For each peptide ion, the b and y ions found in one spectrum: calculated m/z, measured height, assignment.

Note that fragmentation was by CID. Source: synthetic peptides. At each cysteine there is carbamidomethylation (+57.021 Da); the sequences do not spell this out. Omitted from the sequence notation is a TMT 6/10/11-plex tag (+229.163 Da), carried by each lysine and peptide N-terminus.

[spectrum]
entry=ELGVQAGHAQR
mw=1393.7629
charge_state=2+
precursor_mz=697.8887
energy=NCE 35
Peak m/z	RA	annotation
303.178	5	y2
359.213	71	b1
374.215	12	y3
384.199	2	y7²⁺
433.733	2	y8²⁺
462.244	1	y9²⁺
472.297	37	b2
511.274	47	y4
518.786	1	y10²⁺
529.318	46	b3
546.804	27	b9²⁺
568.295	32	y5
610.833	49	b10²⁺
628.387	48	b4
639.332	41	y6
756.445	49	b5
767.391	49	y7
827.482	34	b6
866.459	30	y8
884.504	41	b7
923.481	100	y9
1021.563	25	b8
1036.565	90	y10
1092.600	14	b9
1220.658	37	b10

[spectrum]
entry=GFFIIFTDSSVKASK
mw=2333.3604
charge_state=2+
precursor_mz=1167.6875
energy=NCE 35
Peak m/z	RA	annotation
376.276	25	y1
434.260	20	b2
463.308	18	y2
534.345	19	y3
581.328	62	b3
582.871	28	y7²⁺
640.385	3	y8²⁺
690.909	5	y9²⁺
694.413	93	b4
764.443	13	y10²⁺
807.497	100	b5
820.985	16	y11²⁺
877.527	8	y12²⁺
891.603	49	y4
901.019	17	b12²⁺
936.537	16	b13²⁺
951.061	15	y13²⁺
954.565	45	b6
980.053	27	b14²⁺
990.671	26	y5
1024.595	26	y14²⁺
1055.613	29	b7
1077.703	29	y6
1170.640	26	b8

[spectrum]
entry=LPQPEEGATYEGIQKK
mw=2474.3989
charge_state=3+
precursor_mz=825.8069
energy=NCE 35
Peak m/z	RA	annotation
343.254	15	b1
376.276	3	y1
431.300	2	y3²⁺
487.842	1	y4²⁺
516.352	8	y5²⁺
568.366	7	b3
580.874	3	y6²⁺
662.405	4	y7²⁺
712.929	3	y8²⁺
733.534	3	y2
748.448	1	y9²⁺
776.959	5	y10²⁺
794.461	3	b5
841.480	6	y11²⁺
861.592	5	y3
906.001	2	y12²⁺
923.504	3	b6
954.528	55	y13²⁺
974.676	1	y4
980.525	1	b7
1018.557	1	y14²⁺
1031.698	7	y5
1050.573	6	b15²⁺
1051.562	3	b8
1067.083	100	y15²⁺
1152.610	3	b9
1160.740	20	y6
1323.804	2	y7
1424.851	2	y8
1444.716	2	b11
1552.910	1	y10

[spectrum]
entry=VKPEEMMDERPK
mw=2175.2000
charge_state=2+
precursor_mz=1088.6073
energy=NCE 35
Peak m/z	RA	annotation
329.239	1	b1
376.276	8	y1
473.328	10	y2
629.430	13	y3
652.361	1	b7²⁺
686.497	27	b2
709.875	2	b8²⁺
758.472	100	y4
774.396	2	b9²⁺
852.447	12	b10²⁺
873.499	3	y5
900.973	19	b11²⁺
912.592	9	b4
924.492	11	y11²⁺
1004.540	1	y6
1041.635	11	b5
1135.580	9	y7
1172.675	2	b6
1264.623	7	y8
1303.715	3	b7
1393.665	2	y9
1418.742	83	b8
1490.718	31	y10
1547.785	7	b9
1703.886	4	b10
1800.939	5	b11
1847.976	6	y11

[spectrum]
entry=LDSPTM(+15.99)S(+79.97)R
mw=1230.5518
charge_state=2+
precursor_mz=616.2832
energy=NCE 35
Peak m/z	RA	annotation
175.119	4	y1
295.604	1	y4²⁺
342.117	2	y2
343.254	9	b1
344.130	4	y5²⁺
387.646	3	y6²⁺
445.160	3	y7²⁺
458.281	100	b2
489.153	5	y3
545.313	28	b3
590.200	25	y4
642.366	4	b4
687.253	10	y5
743.414	6	b5
774.285	38	y6
889.312	6	y7
890.449	4	b6
1057.447	5	b7

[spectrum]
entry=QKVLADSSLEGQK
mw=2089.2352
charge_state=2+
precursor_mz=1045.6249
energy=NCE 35
Peak m/z	RA	annotation
358.229	3	b1
376.276	12	y1
504.334	4	y2
557.355	4	b6²⁺
561.356	31	y3
644.387	2	b8²⁺
688.385	2	y11²⁺
690.398	9	y4
700.929	1	b9²⁺
715.487	21	b2
765.451	4	b10²⁺
793.961	1	b11²⁺
803.482	7	y5
814.555	22	b3
857.991	5	b12²⁺
867.014	11	y12²⁺
890.514	8	y6
927.639	23	b4
977.547	92	y7
998.676	17	b5
1092.573	15	y8
1113.703	100	b6
1163.611	19	y9
1200.735	5	b7
1276.695	19	y10
1287.767	6	b8
1375.763	12	y11
1400.851	7	b9
1529.894	24	b10
1586.915	3	b11
1714.974	9	b12
1733.021	8	y12

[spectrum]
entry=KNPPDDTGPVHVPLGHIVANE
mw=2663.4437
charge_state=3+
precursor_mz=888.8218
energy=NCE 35
Peak m/z	RA	annotation
351.239	4	b2²⁺
399.766	3	b3²⁺
426.732	1	y8²⁺
432.209	1	y4
475.259	1	y9²⁺
505.805	24	b5²⁺
545.293	3	y5
563.319	35	b6²⁺
587.428	9	b1
593.322	1	y11²⁺
613.843	5	b7²⁺
642.857	10	y12²⁺
682.352	8	y6
690.880	5	b9²⁺
701.471	16	b2
719.894	3	y14²⁺
739.373	10	y7
740.414	21	b10²⁺
770.418	8	y15²⁺
798.524	4	b3
808.943	73	b11²⁺
827.931	5	y16²⁺
852.457	14	y8
858.478	100	b12²⁺
895.577	1	b4
907.004	3	b13²⁺
933.971	5	y18²⁺
949.510	30	y9
963.546	14	b14²⁺
982.497	7	y19²⁺
992.057	5	b15²⁺
1010.604	9	b5
1039.519	7	y20²⁺
1048.579	9	y10
1060.586	16	b16²⁺
1117.128	12	b17²⁺
1125.630	12	b6
1166.662	6	b18²⁺
1185.637	4	y11
1202.181	5	b19²⁺
1226.678	2	b7
1259.203	2	b20²⁺
1283.700	3	b8
1284.706	1	y12
1381.759	1	y13
1438.780	1	y14
1479.821	2	b10
1539.828	5	y15
1654.855	2	y16
1715.948	1	b12

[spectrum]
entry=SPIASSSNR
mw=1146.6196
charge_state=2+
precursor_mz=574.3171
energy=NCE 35
Peak m/z	RA	annotation
175.119	12	y1
289.162	17	y2
311.151	1	y6²⁺
317.202	43	b1
376.194	4	y3
414.255	2	b2
416.220	4	y8²⁺
463.226	9	y4
527.339	24	b3
550.258	19	y5
598.376	19	b4
621.295	12	y6
685.408	14	b5
734.379	4	y7
772.440	11	b6
831.432	100	y8
859.472	7	b7
973.515	21	b8

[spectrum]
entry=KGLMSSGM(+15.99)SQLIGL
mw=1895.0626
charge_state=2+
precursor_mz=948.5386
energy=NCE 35
Peak m/z	RA	annotation
560.333	1	b7²⁺
587.428	4	b1
633.851	1	b8²⁺
677.367	3	b9²⁺
741.396	41	b10²⁺
757.534	4	b3
777.417	5	y7
797.938	95	b11²⁺
834.439	1	y8
854.481	100	b12²⁺
882.991	31	b13²⁺
888.574	5	b4
975.606	2	b5
1062.638	3	b6
1119.660	1	b7
1266.695	2	b8
1481.786	2	b10

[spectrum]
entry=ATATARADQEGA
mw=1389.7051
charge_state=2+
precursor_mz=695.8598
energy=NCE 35
Peak m/z	RA	annotation
301.207	1	b1
401.243	5	b6²⁺
402.255	5	b2
436.761	2	b7²⁺
459.717	1	y9²⁺
473.292	2	b3
494.275	100	b8²⁺
495.236	11	y10²⁺
558.304	8	b9²⁺
574.340	6	b4
622.825	32	b10²⁺
645.377	5	b5
651.336	12	b11²⁺
746.343	1	y7
801.478	1	b6
817.380	3	y8
918.428	1	y9
987.542	4	b8
989.465	5	y10
1090.512	2	y11

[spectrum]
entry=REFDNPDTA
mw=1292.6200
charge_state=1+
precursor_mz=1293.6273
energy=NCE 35
Peak m/z	RA	annotation
386.271	1	b1
515.314	2	b2
662.382	4	b3
777.409	100	b4
891.452	11	b5
1103.532	88	b7
1204.580	3	b8

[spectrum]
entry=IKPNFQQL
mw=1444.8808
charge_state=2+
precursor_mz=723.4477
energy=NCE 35
Peak m/z	RA	annotation
343.254	4	b1
456.308	5	b4²⁺
529.842	7	b5²⁺
535.287	1	y4
593.871	29	b6²⁺
649.330	5	y5
657.900	100	b7²⁺
700.512	25	b2
746.383	10	y6
911.608	3	b4
1058.676	5	b5
1103.641	9	y7
1186.735	6	b6

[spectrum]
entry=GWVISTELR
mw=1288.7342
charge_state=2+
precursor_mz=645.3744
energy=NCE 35
Peak m/z	RA	annotation
259.650	2	y4²⁺
287.192	9	b1
288.203	77	y2
303.166	1	y5²⁺
417.246	3	y3
473.271	21	b2
518.293	2	y4
572.339	39	b3
605.325	17	y5
685.423	44	b4
718.409	17	y6
772.456	19	b5
817.478	23	y7
873.503	10	b6
1002.546	100	b7
1003.557	21	y8
1115.630	17	b8